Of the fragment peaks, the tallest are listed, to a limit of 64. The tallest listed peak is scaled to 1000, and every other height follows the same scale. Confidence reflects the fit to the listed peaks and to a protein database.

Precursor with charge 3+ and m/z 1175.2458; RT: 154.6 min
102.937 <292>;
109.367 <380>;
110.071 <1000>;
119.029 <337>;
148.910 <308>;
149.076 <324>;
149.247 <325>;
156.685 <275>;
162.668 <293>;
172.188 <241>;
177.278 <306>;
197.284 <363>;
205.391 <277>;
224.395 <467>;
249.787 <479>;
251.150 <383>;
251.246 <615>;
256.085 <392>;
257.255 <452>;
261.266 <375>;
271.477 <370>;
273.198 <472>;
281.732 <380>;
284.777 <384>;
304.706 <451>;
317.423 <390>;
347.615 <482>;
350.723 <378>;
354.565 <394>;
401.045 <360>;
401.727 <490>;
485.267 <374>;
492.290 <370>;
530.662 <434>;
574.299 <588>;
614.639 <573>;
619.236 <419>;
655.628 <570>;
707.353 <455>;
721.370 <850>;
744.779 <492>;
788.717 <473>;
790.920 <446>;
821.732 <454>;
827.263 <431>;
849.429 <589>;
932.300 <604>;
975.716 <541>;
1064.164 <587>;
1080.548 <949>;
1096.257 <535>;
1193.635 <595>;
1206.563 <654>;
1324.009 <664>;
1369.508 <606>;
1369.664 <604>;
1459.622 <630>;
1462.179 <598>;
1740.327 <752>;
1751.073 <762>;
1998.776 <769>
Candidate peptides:
* (tmt)-DTQFQENNINTIDC(cam)SALHLGLTPTC(cam)IYR (prob. 60%)
* none of these (prob. 40%)
Measured neutral mass: 3522.716 Da
Fragment matches: 1080.548 (y9) | 1193.635 (y10) | 574.299 (b3) | 721.370 (b4) | 849.429 (b5) | 1206.563 (b8) | 110.071 (imm. H)

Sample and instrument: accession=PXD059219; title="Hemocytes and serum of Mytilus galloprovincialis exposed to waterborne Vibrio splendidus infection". Organism(s): Mytilus galloprovincialis. The peptides come from proteins digested with trypsin. The measurements were made on LTQ Orbitrap Elite.